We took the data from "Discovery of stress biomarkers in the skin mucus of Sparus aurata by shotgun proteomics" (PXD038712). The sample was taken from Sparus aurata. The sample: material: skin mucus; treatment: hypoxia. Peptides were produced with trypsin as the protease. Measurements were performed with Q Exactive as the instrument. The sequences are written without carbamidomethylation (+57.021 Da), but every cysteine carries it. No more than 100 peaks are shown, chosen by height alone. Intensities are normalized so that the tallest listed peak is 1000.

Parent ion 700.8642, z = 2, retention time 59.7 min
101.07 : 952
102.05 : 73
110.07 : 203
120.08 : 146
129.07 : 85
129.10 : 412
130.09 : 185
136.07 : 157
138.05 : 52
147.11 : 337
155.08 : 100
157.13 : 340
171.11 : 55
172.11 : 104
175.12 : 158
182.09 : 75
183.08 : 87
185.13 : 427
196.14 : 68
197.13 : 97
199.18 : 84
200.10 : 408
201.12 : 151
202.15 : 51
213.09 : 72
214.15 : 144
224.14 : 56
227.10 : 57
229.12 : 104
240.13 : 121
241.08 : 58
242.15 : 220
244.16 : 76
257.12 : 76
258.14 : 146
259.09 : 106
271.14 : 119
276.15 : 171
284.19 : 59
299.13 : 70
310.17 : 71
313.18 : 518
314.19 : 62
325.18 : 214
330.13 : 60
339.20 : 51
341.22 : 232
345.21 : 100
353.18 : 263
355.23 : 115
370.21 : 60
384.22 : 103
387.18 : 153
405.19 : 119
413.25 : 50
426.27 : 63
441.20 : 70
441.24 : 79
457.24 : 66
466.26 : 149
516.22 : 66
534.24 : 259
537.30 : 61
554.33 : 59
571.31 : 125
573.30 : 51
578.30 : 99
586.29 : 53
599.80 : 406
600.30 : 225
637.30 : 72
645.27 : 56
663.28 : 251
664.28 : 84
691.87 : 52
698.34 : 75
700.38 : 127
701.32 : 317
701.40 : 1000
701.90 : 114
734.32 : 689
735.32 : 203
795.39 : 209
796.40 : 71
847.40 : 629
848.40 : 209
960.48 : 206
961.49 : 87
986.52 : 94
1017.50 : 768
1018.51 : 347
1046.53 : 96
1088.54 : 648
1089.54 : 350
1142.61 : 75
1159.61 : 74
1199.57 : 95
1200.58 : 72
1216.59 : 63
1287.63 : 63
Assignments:
mz,ion
147.11,y1
276.15,y2
405.19,y3
534.24,y4
663.28,y5
734.32,y6
847.40,y7
960.48,y8
1017.50,y9
1088.54,y10
1216.59,y11
1287.63,y12
185.13,b2
313.18,b3
384.22,b4
441.24,b5
554.33,b6
129.10,y1-H2O
130.09,y1-NH3
258.14,y2-H2O
387.18,y3-H2O
516.22,y4-H2O
645.27,y5-H2O
1199.57,y11-NH3
599.80,y11-H2O 2+
537.30,b6-NH3
157.13,a2
413.25,a5
129.07,internal AG
171.11,internal GL
172.11,internal AQ-CO
200.10,internal AQ
241.08,internal EE-H2O
242.15,internal AGL
257.12,internal QAG
259.09,internal EE
271.14,internal AQA
284.19,internal GLL
330.13,internal AEE
355.23,internal AGLL
370.21,internal QAGL
101.07,imm Q
102.05,imm E
314.19,b3 13C
600.30,y11-H2O 2+ 13C
664.28,y5 13C
735.32,y6 13C
848.40,y7 13C
961.49,y8 13C
1018.51,y9 13C
1089.54,y10 13C
1200.58,y11-NH3 13C
Match: LAQAGLLAEEEEK
Certainty: high, 99%
Close rivals: none
PTMs: none
Elemental formula: C60H101N15O23
Mass error: -4.0 ppm
Observed mass: 1399.714 Da